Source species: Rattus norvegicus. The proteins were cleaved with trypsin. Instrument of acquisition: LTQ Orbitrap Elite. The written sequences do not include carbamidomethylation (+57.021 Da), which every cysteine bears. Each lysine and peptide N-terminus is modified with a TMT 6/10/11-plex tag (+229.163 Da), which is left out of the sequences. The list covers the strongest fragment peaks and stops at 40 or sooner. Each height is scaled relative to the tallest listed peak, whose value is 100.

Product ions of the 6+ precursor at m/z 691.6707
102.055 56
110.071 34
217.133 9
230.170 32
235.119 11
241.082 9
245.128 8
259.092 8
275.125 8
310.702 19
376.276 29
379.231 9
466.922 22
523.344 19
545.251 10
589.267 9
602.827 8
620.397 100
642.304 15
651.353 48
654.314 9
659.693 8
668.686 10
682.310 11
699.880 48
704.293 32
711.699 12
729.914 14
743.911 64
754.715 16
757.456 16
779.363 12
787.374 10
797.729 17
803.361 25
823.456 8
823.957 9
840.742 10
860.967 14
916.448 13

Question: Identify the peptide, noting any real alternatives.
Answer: EDDDVIVNKPHVS[+79.9663]DEEEEEPPFYHHPFK
Posterior probability: 98%

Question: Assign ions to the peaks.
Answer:
y1: 376.276
y2: 523.344
y3: 620.397
y3 2+: 310.702
y4: 757.456
y4 2+: 379.231
y7 2+: 602.827
y8 2+: 651.353
y9 2+: 699.880
y9 3+: 466.922
b3: 589.267
b4: 704.293
b5: 803.361
b6: 916.448
b9 2+: 743.911
b11 2+: 860.967
b16 3+: 787.374
internal-PF-CO: 217.133
internal-PH: 235.119
internal-EE-H2O: 241.082
internal-PF: 245.128
internal-EE: 259.092
internal-HH: 275.125
internal-PFYH: 545.251
internal-PPFYH: 642.304
internal-PFYHH: 682.310
internal-PPFYHH: 779.363
E immonium: 102.055
H immonium: 110.071
whole tag: 230.170

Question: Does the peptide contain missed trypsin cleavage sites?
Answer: Count: 0.